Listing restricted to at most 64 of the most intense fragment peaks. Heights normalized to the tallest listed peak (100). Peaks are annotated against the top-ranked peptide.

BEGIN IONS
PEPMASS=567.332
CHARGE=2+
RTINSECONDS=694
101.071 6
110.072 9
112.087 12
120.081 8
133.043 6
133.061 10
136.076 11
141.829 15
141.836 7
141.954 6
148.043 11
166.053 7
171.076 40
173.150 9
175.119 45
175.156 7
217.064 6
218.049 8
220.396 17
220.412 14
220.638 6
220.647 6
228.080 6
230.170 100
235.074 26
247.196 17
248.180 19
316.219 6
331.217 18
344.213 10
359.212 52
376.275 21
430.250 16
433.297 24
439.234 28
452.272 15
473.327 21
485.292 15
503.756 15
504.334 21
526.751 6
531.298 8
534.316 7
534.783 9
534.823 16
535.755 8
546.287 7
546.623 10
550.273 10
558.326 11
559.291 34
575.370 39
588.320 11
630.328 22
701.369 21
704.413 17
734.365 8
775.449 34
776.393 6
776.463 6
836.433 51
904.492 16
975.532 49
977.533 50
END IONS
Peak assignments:
mz,ion
376.28,y1+
433.30,y2+
504.33,y3+
575.37,y4+
704.41,y5+
775.45,y6+
359.21,b1+
430.25,b2+
559.29,b3+
630.33,b4+
701.37,b5+
331.22,a1+
531.30,a3+
558.33,prec-H2O++
230.17,tag ion
Interpretation: [TMT6plex]-EAEAAGK[TMT6plex], probability 99%
Modified residues: a TMT 6/10/11-plex tag on the N-terminus and a TMT 6/10/11-plex tag on K7
Molecular formula: C43[13C]8H86N10[15N]2O16
Calculated monoisotopic mass: 1132.6494 Da
Bonds covered: 6 of 6
From protein: Deoxyhypusine synthase (DQK91_21460, A0A6P1ZAN3)
Protein's organism: Oceanidesulfovibrio marinus
Precursor neutral mass: 1132.649 Da
Order not fixed by the main ion series: none

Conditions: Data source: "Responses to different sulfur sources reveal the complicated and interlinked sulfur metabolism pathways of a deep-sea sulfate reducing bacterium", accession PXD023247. The sample analysed here came from Oceanidesulfovibrio marinus. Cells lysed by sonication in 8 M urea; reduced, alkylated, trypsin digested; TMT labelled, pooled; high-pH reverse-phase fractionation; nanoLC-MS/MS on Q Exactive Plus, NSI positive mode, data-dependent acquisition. Recorded for this sample: run type: fraction series; strain: CS1; material: cells. Proteolysis: trypsin. Mass spectrometer: Q Exactive Plus. Fragmentation method: HCD.